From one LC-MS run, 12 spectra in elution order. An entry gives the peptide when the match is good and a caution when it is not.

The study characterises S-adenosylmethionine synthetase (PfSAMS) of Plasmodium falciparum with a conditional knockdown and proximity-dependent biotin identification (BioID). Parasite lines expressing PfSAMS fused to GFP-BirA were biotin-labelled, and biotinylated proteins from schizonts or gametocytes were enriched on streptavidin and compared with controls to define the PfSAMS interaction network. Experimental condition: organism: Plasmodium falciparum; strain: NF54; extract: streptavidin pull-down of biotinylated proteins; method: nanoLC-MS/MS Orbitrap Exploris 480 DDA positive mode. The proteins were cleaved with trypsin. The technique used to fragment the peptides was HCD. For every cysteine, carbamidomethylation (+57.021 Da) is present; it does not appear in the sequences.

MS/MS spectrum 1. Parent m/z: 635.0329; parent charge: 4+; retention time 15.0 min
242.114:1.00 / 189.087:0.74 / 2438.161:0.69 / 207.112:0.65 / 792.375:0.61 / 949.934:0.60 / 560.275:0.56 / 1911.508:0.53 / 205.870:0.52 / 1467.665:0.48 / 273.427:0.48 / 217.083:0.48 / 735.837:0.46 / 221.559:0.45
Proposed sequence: STAYSENSDISNNKEDYNSDRK (about even)
Observed mass: 2536.102 Da
Identified fragments:
242.114:1.00 <b3-H2O> / 189.087:0.74 <b2> / 2438.161:0.69 <n/a> / 207.112:0.65 <y5^3> / 792.375:0.61 <n/a> / 949.934:0.60 <y16^2> / 560.275:0.56 <n/a> / 1911.508:0.53 <n/a> / 205.870:0.52 <n/a> / 1467.665:0.48 <n/a> / 273.427:0.48 <n/a> / 217.083:0.48 <n/a> / 735.837:0.46 <n/a> / 221.559:0.45 <n/a>

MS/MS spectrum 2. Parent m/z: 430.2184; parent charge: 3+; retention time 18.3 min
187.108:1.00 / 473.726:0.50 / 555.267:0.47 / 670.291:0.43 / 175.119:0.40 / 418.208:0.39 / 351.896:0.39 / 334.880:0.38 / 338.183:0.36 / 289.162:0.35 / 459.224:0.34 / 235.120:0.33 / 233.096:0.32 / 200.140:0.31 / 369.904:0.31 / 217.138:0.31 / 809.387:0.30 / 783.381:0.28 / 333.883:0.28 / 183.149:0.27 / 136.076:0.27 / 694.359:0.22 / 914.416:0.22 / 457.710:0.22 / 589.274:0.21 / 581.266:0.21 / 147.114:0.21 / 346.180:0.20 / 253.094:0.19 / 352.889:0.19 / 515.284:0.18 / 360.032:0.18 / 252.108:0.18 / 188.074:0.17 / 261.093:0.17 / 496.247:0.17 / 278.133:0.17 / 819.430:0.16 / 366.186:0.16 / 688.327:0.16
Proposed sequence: not identified
Observed mass: 1287.633 Da

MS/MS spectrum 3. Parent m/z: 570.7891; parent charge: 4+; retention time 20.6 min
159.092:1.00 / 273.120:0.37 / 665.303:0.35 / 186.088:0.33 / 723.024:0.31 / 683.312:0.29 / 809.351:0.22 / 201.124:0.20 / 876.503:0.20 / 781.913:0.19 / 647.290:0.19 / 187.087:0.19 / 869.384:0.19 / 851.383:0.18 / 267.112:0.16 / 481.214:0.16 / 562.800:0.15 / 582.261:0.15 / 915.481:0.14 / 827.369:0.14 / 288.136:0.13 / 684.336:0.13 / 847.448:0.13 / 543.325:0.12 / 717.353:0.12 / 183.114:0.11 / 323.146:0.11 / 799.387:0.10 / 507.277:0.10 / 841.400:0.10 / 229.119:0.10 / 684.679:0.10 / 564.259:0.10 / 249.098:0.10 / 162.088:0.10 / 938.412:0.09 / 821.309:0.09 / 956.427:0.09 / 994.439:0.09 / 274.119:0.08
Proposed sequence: no peptide assigned
Observed mass: 2279.127 Da

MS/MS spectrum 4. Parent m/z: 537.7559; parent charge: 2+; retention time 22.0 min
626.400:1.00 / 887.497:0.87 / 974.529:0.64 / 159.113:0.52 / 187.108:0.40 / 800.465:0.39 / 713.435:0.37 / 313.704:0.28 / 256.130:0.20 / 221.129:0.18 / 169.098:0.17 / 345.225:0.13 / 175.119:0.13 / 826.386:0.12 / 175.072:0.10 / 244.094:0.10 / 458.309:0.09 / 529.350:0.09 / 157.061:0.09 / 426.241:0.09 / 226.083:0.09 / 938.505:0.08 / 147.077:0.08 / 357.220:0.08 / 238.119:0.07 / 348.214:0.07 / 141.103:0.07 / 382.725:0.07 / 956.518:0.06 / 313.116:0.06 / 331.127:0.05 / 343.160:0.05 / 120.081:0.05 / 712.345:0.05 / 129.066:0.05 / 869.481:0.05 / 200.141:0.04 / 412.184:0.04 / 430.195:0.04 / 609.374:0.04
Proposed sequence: TFNYNYPR (more likely than not)
Observed mass: 1073.497 Da
Identified fragments:
626.400:1.00 <n/a> / 887.497:0.87 <n/a> / 974.529:0.64 <n/a> / 159.113:0.52 <n/a> / 187.108:0.40 <n/a> / 800.465:0.39 <n/a> / 713.435:0.37 <n/a> / 313.704:0.28 <n/a> / 256.130:0.20 <n/a> / 221.129:0.18 <a2> / 169.098:0.17 <n/a> / 345.225:0.13 <n/a> / 175.119:0.13 <y1> / 826.386:0.12 <y6> / 175.072:0.10 <n/a> / 244.094:0.10 <n/a> / 458.309:0.09 <n/a> / 529.350:0.09 <n/a> / 157.061:0.09 <n/a> / 426.241:0.09 <n/a> / 226.083:0.09 <n/a> / 938.505:0.08 <n/a> / 147.077:0.08 <n/a> / 357.220:0.08 <n/a> / 238.119:0.07 <n/a> / 348.214:0.07 <n/a> / 141.103:0.07 <n/a> / 382.725:0.07 <n/a> / 956.518:0.06 <n/a> / 313.116:0.06 <n/a> / 331.127:0.05 <n/a> / 343.160:0.05 <n/a> / 120.081:0.05 <Imm-F> / 712.345:0.05 <y5> / 129.066:0.05 <n/a> / 869.481:0.05 <n/a> / 200.141:0.04 <n/a> / 412.184:0.04 <n/a> / 430.195:0.04 <n/a> / 609.374:0.04 <n/a>

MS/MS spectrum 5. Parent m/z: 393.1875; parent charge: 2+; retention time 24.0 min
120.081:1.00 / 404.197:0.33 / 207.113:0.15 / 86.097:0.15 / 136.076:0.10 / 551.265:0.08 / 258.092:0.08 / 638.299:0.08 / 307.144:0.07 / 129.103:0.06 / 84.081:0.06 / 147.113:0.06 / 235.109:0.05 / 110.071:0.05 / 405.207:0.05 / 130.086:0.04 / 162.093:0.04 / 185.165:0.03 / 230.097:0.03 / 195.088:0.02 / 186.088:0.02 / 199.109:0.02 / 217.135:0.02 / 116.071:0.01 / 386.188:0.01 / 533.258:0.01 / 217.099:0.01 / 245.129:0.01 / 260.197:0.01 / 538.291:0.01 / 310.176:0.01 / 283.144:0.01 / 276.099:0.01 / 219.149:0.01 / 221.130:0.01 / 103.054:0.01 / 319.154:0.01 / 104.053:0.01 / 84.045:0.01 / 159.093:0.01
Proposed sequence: no peptide assigned
Observed mass: 784.360 Da

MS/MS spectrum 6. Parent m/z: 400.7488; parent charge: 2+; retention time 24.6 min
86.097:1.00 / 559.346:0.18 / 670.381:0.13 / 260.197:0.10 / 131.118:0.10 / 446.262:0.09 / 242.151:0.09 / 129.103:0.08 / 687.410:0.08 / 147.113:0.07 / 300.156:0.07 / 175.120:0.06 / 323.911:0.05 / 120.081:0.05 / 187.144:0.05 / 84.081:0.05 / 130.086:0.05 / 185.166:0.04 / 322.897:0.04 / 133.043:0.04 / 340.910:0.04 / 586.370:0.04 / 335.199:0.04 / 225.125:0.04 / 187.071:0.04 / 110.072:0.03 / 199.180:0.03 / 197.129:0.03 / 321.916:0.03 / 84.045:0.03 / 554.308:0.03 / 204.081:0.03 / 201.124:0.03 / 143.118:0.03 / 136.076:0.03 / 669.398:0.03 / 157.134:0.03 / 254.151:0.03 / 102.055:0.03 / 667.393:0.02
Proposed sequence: IQIGELK (highly likely)
Mods: none | Observed mass: 799.483 Da
Identified fragments:
86.097:1.00 <Imm-L/I> / 559.346:0.18 <y5> / 670.381:0.13 <y6-NH3> / 260.197:0.10 <y2> / 131.118:0.10 <n/a> / 446.262:0.09 <y4> / 242.151:0.09 <b2> / 129.103:0.08 <y1-H2O> / 687.410:0.08 <y6> / 147.113:0.07 <y1> / 300.156:0.07 <internal IGE> / 175.120:0.06 <n/a> / 323.911:0.05 <n/a> / 120.081:0.05 <n/a> / 187.144:0.05 <n/a> / 84.081:0.05 <Imm-K-NH3> / 130.086:0.05 <y1-NH3> / 185.166:0.04 <n/a> / 322.897:0.04 <n/a> / 133.043:0.04 <n/a> / 340.910:0.04 <n/a> / 586.370:0.04 <n/a> / 335.199:0.04 <y6-H2O^2> / 225.125:0.04 <b2-NH3> / 187.071:0.04 <internal GE> / 110.072:0.03 <n/a> / 199.180:0.03 <n/a> / 197.129:0.03 <n/a> / 321.916:0.03 <n/a> / 84.045:0.03 <Imm-E-H2O> / 554.308:0.03 <n/a> / 204.081:0.03 <n/a> / 201.124:0.03 <n/a> / 143.118:0.03 <n/a> / 136.076:0.03 <n/a> / 669.398:0.03 <y6-H2O> / 157.134:0.03 <n/a> / 254.151:0.03 <n/a> / 102.055:0.03 <Imm-E> / 667.393:0.02 <n/a>

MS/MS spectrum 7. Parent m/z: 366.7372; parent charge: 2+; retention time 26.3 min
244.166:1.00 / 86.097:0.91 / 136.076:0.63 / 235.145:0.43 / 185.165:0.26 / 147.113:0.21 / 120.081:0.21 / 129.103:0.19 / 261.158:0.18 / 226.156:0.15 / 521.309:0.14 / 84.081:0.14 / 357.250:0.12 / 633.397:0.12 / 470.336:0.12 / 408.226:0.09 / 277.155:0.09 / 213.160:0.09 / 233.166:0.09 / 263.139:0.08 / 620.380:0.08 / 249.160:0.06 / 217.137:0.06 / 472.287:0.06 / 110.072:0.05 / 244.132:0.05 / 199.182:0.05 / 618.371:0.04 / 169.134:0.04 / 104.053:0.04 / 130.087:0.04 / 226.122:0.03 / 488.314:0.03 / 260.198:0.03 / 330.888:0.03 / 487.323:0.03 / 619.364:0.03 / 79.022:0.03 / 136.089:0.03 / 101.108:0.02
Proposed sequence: no reliable match
Observed mass: 731.460 Da

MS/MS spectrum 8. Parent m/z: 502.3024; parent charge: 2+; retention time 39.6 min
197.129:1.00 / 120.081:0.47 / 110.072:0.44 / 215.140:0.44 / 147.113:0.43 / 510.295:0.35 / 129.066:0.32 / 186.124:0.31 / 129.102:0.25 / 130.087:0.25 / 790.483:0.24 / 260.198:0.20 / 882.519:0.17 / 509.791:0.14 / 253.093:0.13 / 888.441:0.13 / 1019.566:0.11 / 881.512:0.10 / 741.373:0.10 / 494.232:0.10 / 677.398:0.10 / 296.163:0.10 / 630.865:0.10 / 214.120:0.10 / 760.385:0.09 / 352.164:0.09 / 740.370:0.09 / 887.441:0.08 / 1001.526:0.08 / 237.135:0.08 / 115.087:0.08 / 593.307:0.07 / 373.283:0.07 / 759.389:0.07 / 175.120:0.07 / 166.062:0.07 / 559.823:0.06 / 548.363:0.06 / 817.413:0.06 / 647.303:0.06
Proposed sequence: NVIEFLLR (more likely than not)
Observed mass: 1002.590 Da
Identified fragments:
197.129:1.00 <n/a> / 120.081:0.47 <Imm-F> / 110.072:0.44 <n/a> / 215.140:0.44 <n/a> / 147.113:0.43 <n/a> / 510.295:0.35 <n/a> / 129.066:0.32 <n/a> / 186.124:0.31 <a2> / 129.102:0.25 <n/a> / 130.087:0.25 <n/a> / 790.483:0.24 <y6> / 260.198:0.20 <n/a> / 882.519:0.17 <n/a> / 509.791:0.14 <n/a> / 253.093:0.13 <n/a> / 888.441:0.13 <n/a> / 1019.566:0.11 <n/a> / 881.512:0.10 <n/a> / 741.373:0.10 <n/a> / 494.232:0.10 <n/a> / 677.398:0.10 <y5> / 296.163:0.10 <n/a> / 630.865:0.10 <n/a> / 214.120:0.10 <b2> / 760.385:0.09 <n/a> / 352.164:0.09 <n/a> / 740.370:0.09 <n/a> / 887.441:0.08 <n/a> / 1001.526:0.08 <n/a> / 237.135:0.08 <n/a> / 115.087:0.08 <n/a> / 593.307:0.07 <n/a> / 373.283:0.07 <n/a> / 759.389:0.07 <n/a> / 175.120:0.07 <y1> / 166.062:0.07 <n/a> / 559.823:0.06 <n/a> / 548.363:0.06 <y4> / 817.413:0.06 <n/a> / 647.303:0.06 <n/a>

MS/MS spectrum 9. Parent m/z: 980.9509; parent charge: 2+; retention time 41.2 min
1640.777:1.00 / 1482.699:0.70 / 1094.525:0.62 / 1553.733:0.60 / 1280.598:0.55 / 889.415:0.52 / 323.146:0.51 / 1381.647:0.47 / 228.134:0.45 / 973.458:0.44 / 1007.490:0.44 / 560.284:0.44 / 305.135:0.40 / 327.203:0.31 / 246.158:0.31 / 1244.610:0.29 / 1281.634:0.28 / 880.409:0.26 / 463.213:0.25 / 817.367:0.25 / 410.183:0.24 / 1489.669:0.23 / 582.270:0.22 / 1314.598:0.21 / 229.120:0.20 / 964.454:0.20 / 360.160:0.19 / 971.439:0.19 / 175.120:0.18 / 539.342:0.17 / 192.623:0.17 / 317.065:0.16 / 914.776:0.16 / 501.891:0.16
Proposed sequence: no confident match
Observed mass: 1959.887 Da

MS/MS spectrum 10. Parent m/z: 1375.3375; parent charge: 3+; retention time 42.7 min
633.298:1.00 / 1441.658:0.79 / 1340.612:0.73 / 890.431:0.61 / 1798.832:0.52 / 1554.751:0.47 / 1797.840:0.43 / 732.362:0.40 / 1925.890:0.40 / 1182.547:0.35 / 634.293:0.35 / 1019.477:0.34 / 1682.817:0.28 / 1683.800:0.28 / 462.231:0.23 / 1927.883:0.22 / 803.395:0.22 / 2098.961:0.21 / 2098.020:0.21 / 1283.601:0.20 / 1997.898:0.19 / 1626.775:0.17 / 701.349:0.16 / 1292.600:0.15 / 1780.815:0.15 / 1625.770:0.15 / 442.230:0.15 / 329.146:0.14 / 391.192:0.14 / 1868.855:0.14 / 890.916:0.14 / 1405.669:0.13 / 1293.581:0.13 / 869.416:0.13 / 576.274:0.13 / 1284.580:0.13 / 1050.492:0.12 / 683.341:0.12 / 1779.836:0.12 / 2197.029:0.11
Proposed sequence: not identified
Observed mass: 4122.991 Da

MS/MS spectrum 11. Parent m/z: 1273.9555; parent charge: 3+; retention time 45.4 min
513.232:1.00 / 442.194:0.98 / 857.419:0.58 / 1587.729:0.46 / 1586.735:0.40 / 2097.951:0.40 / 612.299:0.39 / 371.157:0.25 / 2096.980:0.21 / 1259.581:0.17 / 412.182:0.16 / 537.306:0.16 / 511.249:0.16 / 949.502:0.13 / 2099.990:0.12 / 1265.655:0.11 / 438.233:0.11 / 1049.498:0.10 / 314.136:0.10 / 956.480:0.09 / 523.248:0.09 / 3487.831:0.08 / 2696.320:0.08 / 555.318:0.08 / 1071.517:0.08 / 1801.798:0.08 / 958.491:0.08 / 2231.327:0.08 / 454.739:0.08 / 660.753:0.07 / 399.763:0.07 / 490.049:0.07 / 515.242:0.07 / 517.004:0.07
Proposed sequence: no peptide assigned
Observed mass: 3818.845 Da

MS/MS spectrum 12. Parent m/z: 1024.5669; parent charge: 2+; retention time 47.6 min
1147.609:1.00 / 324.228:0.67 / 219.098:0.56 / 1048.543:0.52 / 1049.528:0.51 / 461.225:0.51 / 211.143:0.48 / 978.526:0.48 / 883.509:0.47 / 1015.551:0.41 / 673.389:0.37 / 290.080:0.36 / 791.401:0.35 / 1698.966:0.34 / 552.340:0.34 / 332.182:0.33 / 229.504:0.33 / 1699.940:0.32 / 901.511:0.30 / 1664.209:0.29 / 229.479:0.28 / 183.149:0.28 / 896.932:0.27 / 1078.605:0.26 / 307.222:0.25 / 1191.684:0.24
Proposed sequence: none found
Observed mass: 2047.119 Da